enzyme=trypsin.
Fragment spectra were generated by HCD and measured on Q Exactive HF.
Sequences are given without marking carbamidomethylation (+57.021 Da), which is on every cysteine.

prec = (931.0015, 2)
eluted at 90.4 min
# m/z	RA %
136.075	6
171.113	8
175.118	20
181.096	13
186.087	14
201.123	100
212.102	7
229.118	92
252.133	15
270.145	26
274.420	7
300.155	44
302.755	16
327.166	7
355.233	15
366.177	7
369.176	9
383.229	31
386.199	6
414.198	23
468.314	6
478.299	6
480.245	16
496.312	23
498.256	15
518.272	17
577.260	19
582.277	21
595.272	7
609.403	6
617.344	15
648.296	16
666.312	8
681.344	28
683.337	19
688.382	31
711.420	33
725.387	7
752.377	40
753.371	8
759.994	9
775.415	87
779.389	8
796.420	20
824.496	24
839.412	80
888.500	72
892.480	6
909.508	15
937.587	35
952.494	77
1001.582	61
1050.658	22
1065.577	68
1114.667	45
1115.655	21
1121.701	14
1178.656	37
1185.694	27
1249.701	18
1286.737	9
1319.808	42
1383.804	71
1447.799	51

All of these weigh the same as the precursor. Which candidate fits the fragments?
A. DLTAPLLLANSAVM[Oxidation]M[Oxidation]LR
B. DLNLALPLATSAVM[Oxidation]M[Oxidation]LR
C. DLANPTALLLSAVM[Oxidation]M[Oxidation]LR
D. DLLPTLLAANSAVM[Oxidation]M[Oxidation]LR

Best fit: C

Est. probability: 99%
Peak annotations: 175.118 (y1+); 582.277 (y4+); 681.344 (y5+); 752.377 (y6+); 839.412 (y7+); 952.494 (y8+); 1065.577 (y9+); 1178.656 (y10+); 1249.701 (y11+); 1447.799 (y13+); 229.118 (b2+); 300.155 (b3+); 414.198 (b4+); 683.337 (b7+); 796.420 (b8+); 909.508 (b9+); 518.272 (y4-CH4SO+); 617.344 (y5-CH4SO+); 688.382 (y6-CH4SO+); 775.415 (y7-CH4SO+); 888.500 (y8-CH4SO+); 1001.582 (y9-CH4SO+); 1114.667 (y10-CH4SO+); 1185.694 (y11-CH4SO+); 1383.804 (y13-CH4SO+); 595.272 (b6-NH3+); 666.312 (b7-NH3+); 779.389 (b8-NH3+); 892.480 (b9-NH3+); 201.123 (a2+); 171.113 (int AV); 186.087 (int AN); 212.102 (int NP); 252.133 (int PTA-H2O); 270.145 (int PTA); 383.229 (int PTAL); 496.312 (int PTALL)